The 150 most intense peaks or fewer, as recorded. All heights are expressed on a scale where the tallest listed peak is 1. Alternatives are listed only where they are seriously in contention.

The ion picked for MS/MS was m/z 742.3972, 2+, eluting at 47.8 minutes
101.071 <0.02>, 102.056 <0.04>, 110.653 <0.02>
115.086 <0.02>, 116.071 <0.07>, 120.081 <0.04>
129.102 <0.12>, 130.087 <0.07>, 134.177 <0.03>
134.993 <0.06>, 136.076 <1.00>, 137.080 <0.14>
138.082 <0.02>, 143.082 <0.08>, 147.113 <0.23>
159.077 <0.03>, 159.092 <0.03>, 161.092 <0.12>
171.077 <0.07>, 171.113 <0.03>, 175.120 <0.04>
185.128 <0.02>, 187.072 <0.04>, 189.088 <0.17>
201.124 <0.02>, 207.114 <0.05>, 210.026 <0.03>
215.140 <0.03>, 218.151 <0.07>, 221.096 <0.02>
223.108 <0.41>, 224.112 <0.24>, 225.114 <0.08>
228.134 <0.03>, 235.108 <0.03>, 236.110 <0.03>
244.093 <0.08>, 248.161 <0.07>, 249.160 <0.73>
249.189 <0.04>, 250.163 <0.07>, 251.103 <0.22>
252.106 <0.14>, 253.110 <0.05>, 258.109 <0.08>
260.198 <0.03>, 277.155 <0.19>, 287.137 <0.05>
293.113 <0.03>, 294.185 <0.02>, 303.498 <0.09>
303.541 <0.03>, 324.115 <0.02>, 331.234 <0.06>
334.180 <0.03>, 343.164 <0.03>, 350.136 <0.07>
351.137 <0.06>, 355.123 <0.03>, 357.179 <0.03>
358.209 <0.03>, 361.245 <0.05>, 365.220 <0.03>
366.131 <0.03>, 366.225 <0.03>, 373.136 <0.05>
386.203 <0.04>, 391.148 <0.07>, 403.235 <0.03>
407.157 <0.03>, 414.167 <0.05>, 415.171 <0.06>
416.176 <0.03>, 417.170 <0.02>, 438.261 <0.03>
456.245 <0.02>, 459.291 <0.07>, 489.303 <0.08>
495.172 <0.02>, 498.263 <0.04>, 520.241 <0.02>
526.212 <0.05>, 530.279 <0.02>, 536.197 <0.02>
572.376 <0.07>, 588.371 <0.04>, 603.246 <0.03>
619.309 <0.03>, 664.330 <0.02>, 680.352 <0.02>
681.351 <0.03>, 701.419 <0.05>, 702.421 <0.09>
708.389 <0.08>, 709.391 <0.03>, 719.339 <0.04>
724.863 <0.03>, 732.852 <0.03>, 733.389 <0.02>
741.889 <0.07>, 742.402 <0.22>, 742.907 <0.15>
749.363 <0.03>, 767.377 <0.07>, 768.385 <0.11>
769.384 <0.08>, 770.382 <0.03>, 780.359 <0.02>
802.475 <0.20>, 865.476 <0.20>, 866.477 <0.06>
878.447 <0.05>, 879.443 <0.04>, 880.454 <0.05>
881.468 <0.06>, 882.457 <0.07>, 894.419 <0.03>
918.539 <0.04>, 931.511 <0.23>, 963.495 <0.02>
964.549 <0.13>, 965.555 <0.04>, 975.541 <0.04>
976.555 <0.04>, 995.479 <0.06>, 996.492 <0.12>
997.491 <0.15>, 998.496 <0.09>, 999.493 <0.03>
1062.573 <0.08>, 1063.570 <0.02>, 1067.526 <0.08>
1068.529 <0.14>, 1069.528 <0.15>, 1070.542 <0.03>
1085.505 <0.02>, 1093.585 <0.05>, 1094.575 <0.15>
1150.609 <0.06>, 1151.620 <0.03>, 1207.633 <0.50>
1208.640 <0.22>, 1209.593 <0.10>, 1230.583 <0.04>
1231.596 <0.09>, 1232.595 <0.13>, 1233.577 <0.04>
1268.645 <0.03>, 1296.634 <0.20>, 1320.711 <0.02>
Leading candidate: YLGGEVYNVQLTK (0.99)
Modified residues: none; Elemental formula: C68H106N16O21; Monoisotopic mass: 1482.7718 Da; Mass error: +5.4 ppm; Share of listed intensity explained: 38%; Bonds covered: 12 of 12; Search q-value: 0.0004
Fragment annotation: 101.071 [immonium Q]; 102.056 [immonium E]; 129.102 [y1-18]; 130.087 [y1-17]; 136.076 [immonium Y]; 137.080 [immonium Y M+1]; 138.082 [immonium Y M+2]; 147.113 [y1]; 228.134 [int(LGG)]; 244.093 [int(GGE)]; 248.161 [y2]; 249.160 [a2]; 250.163 [a2 M+1]; 277.155 [b2]; 334.180 [b3]; 343.164 [int(GGEV)]; 357.179 [int(LGGE)]; 361.245 [y3]; 489.303 [y4]; 520.241 [b5]; 588.371 [y5]; 619.309 [b6]; 702.421 [y6]; 733.389 [precursor-18^2+]; 865.476 [y7]; 866.477 [y7 M+1]; 964.549 [y8]; 965.555 [y8 M+1]; 995.479 [b9]; 1093.585 [y9]; 1150.609 [y10]; 1151.620 [y10 M+1]; 1207.633 [y11]; 1208.640 [y11 M+1]; 1320.711 [y12]

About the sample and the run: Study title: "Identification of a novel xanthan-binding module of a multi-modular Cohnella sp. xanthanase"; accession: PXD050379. Sample species: Cohnella sp. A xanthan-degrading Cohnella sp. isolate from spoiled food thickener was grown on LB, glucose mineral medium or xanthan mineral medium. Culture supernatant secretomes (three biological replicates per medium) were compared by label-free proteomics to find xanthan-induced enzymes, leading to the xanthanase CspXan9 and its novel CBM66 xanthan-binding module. Experimental condition: strain: 56 VKM B-36720; genome: JAZDQE000000000; material: culture supernatant (secretome); extract: in-gel tryptic digest. The digestion used trypsin. Acquisition details: instrument Q Exactive HF, fragmentation HCD.